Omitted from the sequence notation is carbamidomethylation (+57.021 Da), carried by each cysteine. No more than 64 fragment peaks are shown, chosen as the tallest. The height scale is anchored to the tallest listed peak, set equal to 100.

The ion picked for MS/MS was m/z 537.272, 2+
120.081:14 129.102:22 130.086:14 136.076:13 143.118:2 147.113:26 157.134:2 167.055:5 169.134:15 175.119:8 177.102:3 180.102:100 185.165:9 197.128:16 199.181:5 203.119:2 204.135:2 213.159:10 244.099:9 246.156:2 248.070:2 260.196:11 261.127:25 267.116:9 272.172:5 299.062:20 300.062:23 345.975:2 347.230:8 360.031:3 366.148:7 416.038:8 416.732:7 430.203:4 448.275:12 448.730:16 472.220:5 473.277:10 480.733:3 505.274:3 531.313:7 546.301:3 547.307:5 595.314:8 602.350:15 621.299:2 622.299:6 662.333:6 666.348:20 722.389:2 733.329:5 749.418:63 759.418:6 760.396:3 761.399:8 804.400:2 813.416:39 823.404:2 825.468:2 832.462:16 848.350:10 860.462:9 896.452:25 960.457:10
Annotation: 147.113 is y_1 +K; 260.196 is y_2 +I; 347.230 is y_3 +S; 448.275 is y_4 +T; 595.314 is y_5 +M[+15.9949]; 666.348 is y_6 +A; 813.416 is y_7 +F; 960.457 is y_8 +M[+15.9949]; 480.733 is y_8^2; 261.127 is b_2 +IM[+15.9949]; 129.102 is y_1-H2O; 130.086 is y_1-NH3; 531.313 is y_5-CH4SO; 602.350 is y_6-CH4SO; 749.418 is y_7-CH4SO; 896.452 is y_8-CH4SO; 448.730 is y_8-CH4SO^2; 472.220 is y_8-NH3^2; 197.128 is b_2-CH4SO; 505.274 is p-CH4SO^2; 366.148 is int(M[+15.9949]FA); 120.081 is immonium F
Suggested sequence: IM[+15.9949]FAM[+15.9949]TSIK - high
Calculated mass: 1072.5297 Da; Share of listed intensity explained: 50%; Measured neutral mass: 1072.529 Da

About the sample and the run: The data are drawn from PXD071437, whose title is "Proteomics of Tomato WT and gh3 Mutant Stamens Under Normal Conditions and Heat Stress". Material from Solanum lycopersicum was analysed. Proteolysis was carried out with trypsin. Which instrument? Q Exactive.